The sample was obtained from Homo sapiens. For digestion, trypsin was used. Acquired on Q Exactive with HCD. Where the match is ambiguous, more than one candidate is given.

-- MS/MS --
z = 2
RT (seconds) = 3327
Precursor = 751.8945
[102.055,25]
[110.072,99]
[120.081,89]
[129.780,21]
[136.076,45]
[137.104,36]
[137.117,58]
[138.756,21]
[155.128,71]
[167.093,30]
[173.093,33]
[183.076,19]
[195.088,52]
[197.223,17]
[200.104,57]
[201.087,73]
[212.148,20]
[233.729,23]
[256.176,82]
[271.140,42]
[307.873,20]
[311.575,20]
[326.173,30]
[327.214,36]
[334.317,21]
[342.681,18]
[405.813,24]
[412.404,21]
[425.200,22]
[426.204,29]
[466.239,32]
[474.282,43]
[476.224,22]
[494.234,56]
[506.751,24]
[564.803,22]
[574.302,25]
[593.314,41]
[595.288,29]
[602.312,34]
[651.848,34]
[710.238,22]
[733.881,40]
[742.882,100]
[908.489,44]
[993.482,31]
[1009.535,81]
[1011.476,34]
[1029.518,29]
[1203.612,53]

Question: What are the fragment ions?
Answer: 155.128 is y(1) +K(+8); 256.176 is y(2) +T; 327.214 is y(3) +A; 474.282 is y(4) +F; 908.489 is y(8); 1009.535 is y(9) +T; 1203.612 is y(11) +GH; 602.312 is y(11)²⁺; 651.848 is y(12)²⁺ +V; 201.087 is b(2) +EA; 494.234 is b(5) +VGH; 595.288 is b(6) +T; 1029.518 is b(10); 137.117 is y(1)-H2O; 564.803 is y(10)-H2O²⁺; 593.314 is y(11)-H2O²⁺; 183.076 is b(2)-H2O; 476.224 is b(5)-H2O; 1011.476 is b(10)-H2O; 102.055 is a(1); 173.093 is a(2); 466.239 is a(5); 742.882 is p-H2O²⁺; 167.093 is internal GH-CO; 195.088 is internal GH; 110.072 is imm(H); 120.081 is imm(F); 136.076 is imm(Y)

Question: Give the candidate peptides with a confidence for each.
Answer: EAVGHTGYLTFATK(+8)
Estimated confidence: 99%
Also possible: nothing close

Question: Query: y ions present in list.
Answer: y1, y2, y3, y4, y8, y9, y11 and y12.